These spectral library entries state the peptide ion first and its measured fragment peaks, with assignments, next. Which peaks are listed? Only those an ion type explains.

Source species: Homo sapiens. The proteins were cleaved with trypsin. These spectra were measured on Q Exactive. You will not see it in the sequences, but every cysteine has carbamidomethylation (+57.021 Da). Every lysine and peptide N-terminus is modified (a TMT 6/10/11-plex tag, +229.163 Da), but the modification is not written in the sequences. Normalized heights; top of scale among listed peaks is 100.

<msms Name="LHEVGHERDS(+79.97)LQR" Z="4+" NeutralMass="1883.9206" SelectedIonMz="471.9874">
<peaks>
<peak peak_mz="110.071" RelativeIntensity="100" assignment="H immonium"/>
<peak peak_mz="112.087" RelativeIntensity="9" assignment="R-NH3 immonium"/>
<peak peak_mz="158.092" RelativeIntensity="6" assignment="y(1)-NH3+"/>
<peak peak_mz="167.092" RelativeIntensity="10" assignment="internal GH-CO"/>
<peak peak_mz="175.118" RelativeIntensity="24" assignment="y(1)+"/>
<peak peak_mz="195.087" RelativeIntensity="15" assignment="internal GH"/>
<peak peak_mz="230.169" RelativeIntensity="53" assignment="intact tag"/>
<peak peak_mz="240.659" RelativeIntensity="23" assignment="b(2)++"/>
<peak peak_mz="249.097" RelativeIntensity="4" assignment="internal HE-H2O"/>
<peak peak_mz="267.108" RelativeIntensity="3" assignment="internal HE"/>
<peak peak_mz="286.150" RelativeIntensity="4" assignment="y(2)-NH3+"/>
<peak peak_mz="294.155" RelativeIntensity="3" assignment="internal VGH"/>
<peak peak_mz="303.177" RelativeIntensity="3" assignment="y(2)+"/>
<peak peak_mz="305.181" RelativeIntensity="14" assignment="b(3)++"/>
<peak peak_mz="315.259" RelativeIntensity="31" assignment="a(1)+"/>
<peak peak_mz="324.130" RelativeIntensity="4" assignment="internal GHE"/>
<peak peak_mz="343.253" RelativeIntensity="62" assignment="b(1)+"/>
<peak peak_mz="378.709" RelativeIntensity="5" assignment="y(6)-H3PO4++"/>
<peak peak_mz="416.260" RelativeIntensity="7" assignment="y(3)+"/>
<peak peak_mz="443.230" RelativeIntensity="4" assignment="y(7)-H3PO4++"/>
<peak peak_mz="452.317" RelativeIntensity="14" assignment="a(2)+"/>
<peak peak_mz="480.312" RelativeIntensity="42" assignment="b(2)+"/>
<peak peak_mz="485.282" RelativeIntensity="12" assignment="y(4)-H3PO4+"/>
<peak peak_mz="540.269" RelativeIntensity="21" assignment="y(9)-H3PO4++"/>
<peak peak_mz="581.361" RelativeIntensity="4" assignment="a(3)+"/>
<peak peak_mz="589.803" RelativeIntensity="11" assignment="y(10)-H3PO4++"/>
<peak peak_mz="600.308" RelativeIntensity="8" assignment="y(5)-H3PO4+"/>
<peak peak_mz="609.354" RelativeIntensity="13" assignment="b(3)+"/>
<peak peak_mz="765.445" RelativeIntensity="3" assignment="b(5)+"/>
</peaks>
</msms>
P(correct): 99%

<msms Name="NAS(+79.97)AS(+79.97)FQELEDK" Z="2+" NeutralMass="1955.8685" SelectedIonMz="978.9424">
<peaks>
<peak peak_mz="120.080" RelativeIntensity="3" assignment="F immonium"/>
<peak peak_mz="230.169" RelativeIntensity="100" assignment="intact tag"/>
<peak peak_mz="316.217" RelativeIntensity="15" assignment="a(1)+"/>
<peak peak_mz="344.212" RelativeIntensity="40" assignment="b(1)+"/>
<peak peak_mz="376.274" RelativeIntensity="64" assignment="y(1)+"/>
<peak peak_mz="387.254" RelativeIntensity="10" assignment="a(2)+"/>
<peak peak_mz="415.248" RelativeIntensity="17" assignment="b(2)+"/>
<peak peak_mz="484.270" RelativeIntensity="33" assignment="b(3)-H3PO4+"/>
<peak peak_mz="491.301" RelativeIntensity="19" assignment="y(2)+"/>
<peak peak_mz="555.308" RelativeIntensity="13" assignment="b(4)-H3PO4+"/>
<peak peak_mz="602.335" RelativeIntensity="4" assignment="y(3)-H2O+"/>
<peak peak_mz="620.343" RelativeIntensity="12" assignment="y(3)+"/>
<peak peak_mz="733.427" RelativeIntensity="14" assignment="y(4)+"/>
<peak peak_mz="844.459" RelativeIntensity="5" assignment="y(5)-H2O+"/>
<peak peak_mz="862.468" RelativeIntensity="8" assignment="y(5)+"/>
<peak peak_mz="973.502" RelativeIntensity="2" assignment="y(6)-NH3+"/>
<peak peak_mz="990.530" RelativeIntensity="4" assignment="y(6)+"/>
<peak peak_mz="1137.594" RelativeIntensity="6" assignment="y(7)+"/>
<peak peak_mz="1206.620" RelativeIntensity="7" assignment="y(8)-H3PO4+"/>
<peak peak_mz="1277.657" RelativeIntensity="5" assignment="y(9)-H3PO4+"/>
</peaks>
</msms>
P(correct): 99%

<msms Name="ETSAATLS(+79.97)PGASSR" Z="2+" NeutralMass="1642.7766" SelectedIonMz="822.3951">
<peaks>
<peak peak_mz="112.086" RelativeIntensity="6" assignment="R-NH3 immonium"/>
<peak peak_mz="155.081" RelativeIntensity="5" assignment="internal PG"/>
<peak peak_mz="158.092" RelativeIntensity="10" assignment="y(1)-NH3+"/>
<peak peak_mz="175.119" RelativeIntensity="25" assignment="y(1)+"/>
<peak peak_mz="226.118" RelativeIntensity="7" assignment="internal PGA"/>
<peak peak_mz="230.170" RelativeIntensity="58" assignment="intact tag"/>
<peak peak_mz="245.124" RelativeIntensity="8" assignment="y(2)-NH3+"/>
<peak peak_mz="262.151" RelativeIntensity="8" assignment="y(2)+"/>
<peak peak_mz="313.150" RelativeIntensity="6" assignment="internal PGAS"/>
<peak peak_mz="331.217" RelativeIntensity="29" assignment="a(1)+"/>
<peak peak_mz="332.155" RelativeIntensity="5" assignment="y(3)-NH3+"/>
<peak peak_mz="349.182" RelativeIntensity="7" assignment="y(3)+"/>
<peak peak_mz="359.212" RelativeIntensity="39" assignment="b(1)+"/>
<peak peak_mz="432.266" RelativeIntensity="8" assignment="a(2)+"/>
<peak peak_mz="460.259" RelativeIntensity="18" assignment="b(2)+"/>
<peak peak_mz="519.297" RelativeIntensity="10" assignment="a(3)+"/>
<peak peak_mz="529.281" RelativeIntensity="5" assignment="b(3)-H2O+"/>
<peak peak_mz="547.292" RelativeIntensity="30" assignment="b(3)+"/>
<peak peak_mz="556.284" RelativeIntensity="10" assignment="y(6)-H2O+"/>
<peak peak_mz="557.267" RelativeIntensity="12" assignment="y(6)-NH3+"/>
<peak peak_mz="574.293" RelativeIntensity="87" assignment="y(6)+"/>
<peak peak_mz="590.333" RelativeIntensity="13" assignment="a(4)+"/>
<peak peak_mz="600.318" RelativeIntensity="6" assignment="b(4)-H2O+"/>
<peak peak_mz="618.328" RelativeIntensity="44" assignment="b(4)+"/>
<peak peak_mz="643.316" RelativeIntensity="11" assignment="y(7)-H3PO4+"/>
<peak peak_mz="689.365" RelativeIntensity="50" assignment="b(5)+"/>
<peak peak_mz="756.400" RelativeIntensity="8" assignment="y(8)-H3PO4+"/>
<peak peak_mz="762.418" RelativeIntensity="8" assignment="a(6)+"/>
<peak peak_mz="772.402" RelativeIntensity="21" assignment="b(6)-H2O+"/>
<peak peak_mz="773.405" RelativeIntensity="100" assignment="p-H3PO4++"/>
<peak peak_mz="790.412" RelativeIntensity="40" assignment="b(6)+"/>
<peak peak_mz="857.446" RelativeIntensity="12" assignment="y(9)-H3PO4+"/>
<peak peak_mz="903.498" RelativeIntensity="6" assignment="b(7)+"/>
<peak peak_mz="928.483" RelativeIntensity="11" assignment="y(10)-H3PO4+"/>
<peak peak_mz="972.517" RelativeIntensity="26" assignment="b(8)-H3PO4+"/>
<peak peak_mz="999.520" RelativeIntensity="10" assignment="y(11)-H3PO4+"/>
<peak peak_mz="1086.549" RelativeIntensity="22" assignment="y(12)-H3PO4+"/>
<peak peak_mz="1187.599" RelativeIntensity="33" assignment="y(13)-H3PO4+"/>
</peaks>
</msms>
P(correct): 99%

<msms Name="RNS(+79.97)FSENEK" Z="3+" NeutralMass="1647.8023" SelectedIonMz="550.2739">
<peaks>
<peak peak_mz="120.080" RelativeIntensity="44" assignment="F immonium"/>
<peak peak_mz="193.639" RelativeIntensity="34" assignment="b(1)++"/>
<peak peak_mz="230.170" RelativeIntensity="92" assignment="intact tag"/>
<peak peak_mz="250.660" RelativeIntensity="25" assignment="b(2)++"/>
<peak peak_mz="285.171" RelativeIntensity="100" assignment="b(3)-H3PO4++"/>
<peak peak_mz="358.704" RelativeIntensity="14" assignment="b(4)-H3PO4++"/>
<peak peak_mz="376.275" RelativeIntensity="67" assignment="y(1)+"/>
<peak peak_mz="386.270" RelativeIntensity="9" assignment="b(1)+"/>
<peak peak_mz="402.221" RelativeIntensity="11" assignment="b(5)-H3PO4++"/>
<peak peak_mz="466.741" RelativeIntensity="14" assignment="b(6)-H3PO4++"/>
<peak peak_mz="483.286" RelativeIntensity="24" assignment="b(2)-NH3+"/>
<peak peak_mz="487.307" RelativeIntensity="18" assignment="y(2)-H2O+"/>
<peak peak_mz="500.313" RelativeIntensity="10" assignment="b(2)+"/>
<peak peak_mz="505.316" RelativeIntensity="30" assignment="y(2)+"/>
<peak peak_mz="517.614" RelativeIntensity="35" assignment="p-H3PO4+++"/>
<peak peak_mz="523.765" RelativeIntensity="8" assignment="b(7)-H3PO4++"/>
<peak peak_mz="569.335" RelativeIntensity="8" assignment="b(3)-H3PO4+"/>
<peak peak_mz="602.335" RelativeIntensity="8" assignment="y(3)-NH3+"/>
<peak peak_mz="619.359" RelativeIntensity="40" assignment="y(3)+"/>
<peak peak_mz="730.390" RelativeIntensity="11" assignment="y(4)-H2O+"/>
<peak peak_mz="748.400" RelativeIntensity="16" assignment="y(4)+"/>
<peak peak_mz="835.434" RelativeIntensity="15" assignment="y(5)+"/>
<peak peak_mz="982.502" RelativeIntensity="8" assignment="y(6)+"/>
</peaks>
</msms>
P(correct): 99%